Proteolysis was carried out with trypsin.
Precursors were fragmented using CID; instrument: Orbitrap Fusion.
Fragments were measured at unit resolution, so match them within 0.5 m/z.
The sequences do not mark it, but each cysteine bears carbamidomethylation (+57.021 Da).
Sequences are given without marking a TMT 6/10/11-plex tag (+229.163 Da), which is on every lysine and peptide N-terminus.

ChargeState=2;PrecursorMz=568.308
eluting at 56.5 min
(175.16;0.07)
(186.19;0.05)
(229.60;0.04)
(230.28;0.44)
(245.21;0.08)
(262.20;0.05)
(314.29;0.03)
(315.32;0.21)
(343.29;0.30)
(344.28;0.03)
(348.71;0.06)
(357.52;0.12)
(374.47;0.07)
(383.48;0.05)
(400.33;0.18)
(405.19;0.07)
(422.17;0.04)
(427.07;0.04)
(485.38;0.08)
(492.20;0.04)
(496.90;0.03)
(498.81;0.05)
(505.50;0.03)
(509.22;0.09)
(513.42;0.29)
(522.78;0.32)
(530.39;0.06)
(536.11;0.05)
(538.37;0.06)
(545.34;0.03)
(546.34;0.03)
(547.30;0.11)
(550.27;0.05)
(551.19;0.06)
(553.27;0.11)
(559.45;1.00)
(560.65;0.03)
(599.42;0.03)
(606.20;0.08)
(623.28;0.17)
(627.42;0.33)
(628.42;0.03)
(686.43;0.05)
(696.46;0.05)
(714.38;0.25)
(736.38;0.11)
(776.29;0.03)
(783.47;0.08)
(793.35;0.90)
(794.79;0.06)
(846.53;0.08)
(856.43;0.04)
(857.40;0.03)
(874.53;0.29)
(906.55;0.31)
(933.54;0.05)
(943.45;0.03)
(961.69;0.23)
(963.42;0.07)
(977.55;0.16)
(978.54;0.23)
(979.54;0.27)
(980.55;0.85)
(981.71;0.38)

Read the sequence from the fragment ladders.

With m/z 568.308 and charge 2+, the precursor has a neutral mass of 1134.601 Da.

y fragments, read from the C-terminus, starting with one water and one proton (19.018):
y1 175.16: +156.14 = R
y2 262.20: +87.04 = S
y3 422.17: +159.97 = C(+57.02)
y4 509.22: +87.05 = S
y5 623.28: +114.06 = N
y6 736.38: +113.10 = L/I
y7 793.35: +56.97 = G
The last y ion falls 342.26 short of MH+, which corresponds to L/I with the terminal +229.16

In the b series, reading runs from the N-terminus and begins at a proton (1.007):
b1 343.29: +342.28 = L/I with the terminal +229.16
b2 400.33: +57.04 = G
b3 513.42: +113.09 = L/I
b4 627.42: +114.00 = N
b5 714.38: +86.96 = S
b6 874.53: +160.15 = C(+57.02)
From: last b ion; to: whole peptide (MH+ - H2O); difference: 243.07 = a gap consistent with D + Q, or E + N, or G + W, or R + S

Record: peptide LGLNSCSR, matched; mass 1134.602 Da, calculated. The masses do not tell L from I, so that choice is not read from the ladders.

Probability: 99%
Peak annotations:
ion	m/z
precursor-H2O²⁺	559.45
y_7	793.35
b_4	627.42
b_1	343.29
b_3	513.42
b_6	874.53
b_5	714.38
a_1	315.32
b_2	400.33
y_5	623.28
y_6	736.38
y_4	509.22
y_2-NH3	245.21
a_3	485.38
y_5-NH3	606.20
a_6	846.53
y_3-NH3	405.19
y_1	175.16
b_5-H2O	696.46
a_5	686.43
y_2	262.20
a_7	933.54
y_4-NH3	492.20
b_6-H2O	856.43
y_3	422.17
y_7-NH3	776.29
a_4	599.42
b_4 isotope	628.42
b_7-H2O	943.45